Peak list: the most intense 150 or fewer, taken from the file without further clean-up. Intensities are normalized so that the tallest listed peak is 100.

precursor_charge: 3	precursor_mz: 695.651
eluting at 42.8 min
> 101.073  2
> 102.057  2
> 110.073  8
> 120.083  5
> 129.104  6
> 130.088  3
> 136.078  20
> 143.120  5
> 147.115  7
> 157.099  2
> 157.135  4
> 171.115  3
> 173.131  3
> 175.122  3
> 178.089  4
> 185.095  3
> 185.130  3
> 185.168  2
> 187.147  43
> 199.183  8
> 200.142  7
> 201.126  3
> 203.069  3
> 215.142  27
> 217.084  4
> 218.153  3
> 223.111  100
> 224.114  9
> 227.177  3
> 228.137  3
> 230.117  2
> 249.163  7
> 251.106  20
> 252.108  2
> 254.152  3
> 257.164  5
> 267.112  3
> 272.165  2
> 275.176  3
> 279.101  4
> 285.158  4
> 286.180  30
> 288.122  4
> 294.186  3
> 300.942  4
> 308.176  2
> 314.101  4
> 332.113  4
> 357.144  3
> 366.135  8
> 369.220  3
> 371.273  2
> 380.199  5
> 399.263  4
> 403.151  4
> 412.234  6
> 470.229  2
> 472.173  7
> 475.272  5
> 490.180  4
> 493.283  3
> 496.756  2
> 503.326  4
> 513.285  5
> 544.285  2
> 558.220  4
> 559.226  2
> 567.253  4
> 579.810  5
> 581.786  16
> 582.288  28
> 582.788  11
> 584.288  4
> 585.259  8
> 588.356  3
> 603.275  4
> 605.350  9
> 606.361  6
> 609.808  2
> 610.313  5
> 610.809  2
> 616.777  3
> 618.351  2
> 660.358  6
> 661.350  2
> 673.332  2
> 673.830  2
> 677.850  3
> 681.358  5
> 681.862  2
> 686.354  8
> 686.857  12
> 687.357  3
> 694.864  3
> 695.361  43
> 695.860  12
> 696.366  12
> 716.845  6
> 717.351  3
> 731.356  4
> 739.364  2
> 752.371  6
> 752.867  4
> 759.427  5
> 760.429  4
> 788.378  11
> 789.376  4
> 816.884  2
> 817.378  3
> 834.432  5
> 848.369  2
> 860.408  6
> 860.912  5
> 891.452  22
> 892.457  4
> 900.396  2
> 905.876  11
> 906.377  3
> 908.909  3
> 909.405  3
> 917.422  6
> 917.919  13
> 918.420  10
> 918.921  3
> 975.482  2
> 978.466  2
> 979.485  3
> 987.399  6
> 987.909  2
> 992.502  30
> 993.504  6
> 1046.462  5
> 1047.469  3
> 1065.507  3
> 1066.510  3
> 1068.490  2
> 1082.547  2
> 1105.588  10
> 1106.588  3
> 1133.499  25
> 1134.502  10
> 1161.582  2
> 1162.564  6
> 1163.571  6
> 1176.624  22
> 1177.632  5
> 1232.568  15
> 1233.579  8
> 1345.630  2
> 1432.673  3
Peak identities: y1 (147.12); y2 (275.18); y3 (412.23); y5 (584.29); y6 (731.36); y7 (788.38); y8 (917.42); y9 (1046.46); y10 (1133.50); y10^2 (567.25); y11 (1232.57); y12^2 (673.33); y13 (1432.67); y13^2 (716.85); y14^2 (752.37); y15^2 (816.88); y16^2 (860.41); y17^2 (917.92); b2 (251.11); b3 (366.14); b17^2 (905.88); y1-H2O (129.10); y1-NH3 (130.09); y2-H2O (257.16); y8-NH3 (900.40); y17-H2O^2 (908.91); a2 (223.11); int(ASI-H2O) (254.15); int(ASI) (272.17); int(SEA) (288.12); int(DSE-H2O) (314.10); int(DSE) (332.11); int(DSEA) (403.15); imm(Q) (101.07); imm(E) (102.06); imm(H) (110.07); imm(F) (120.08); imm(Y) (136.08); a2 13C (224.11); b2 13C (252.11); y12^2 13C (673.83); y13^2 13C (717.35); y14^2 13C (752.87); y7 13C (789.38); y16^2 13C (860.91); b17^2 13C (906.38); y17-H2O^2 13C (909.41); y17^2 13C (918.42); y17^2 13C2 (918.92); y9 13C (1047.47); y10 13C (1134.50); y11 13C (1233.58)
Sequences that fit:
- SYDSEASIVSEEGFGDHQK	99%
Modified residues: none
Formula: C88H129N23O36
Calculated mass: 2083.8971 Da
Matched intensity: 39%
Backbone bonds with an ion: 16 of 18
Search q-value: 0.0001
Taxon: Leuconostoc gasicomitatum
Precursor neutral mass: 2083.931 Da
Residues the ladder does not order: S1-Y2, G15-D16

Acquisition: Recorded for this sample: material: bacterial cells; medium: meat simulation medium; time: exponential growth phase. Digested with trypsin. Instrument: Q Exactive HF-X; fragmentation: HCD.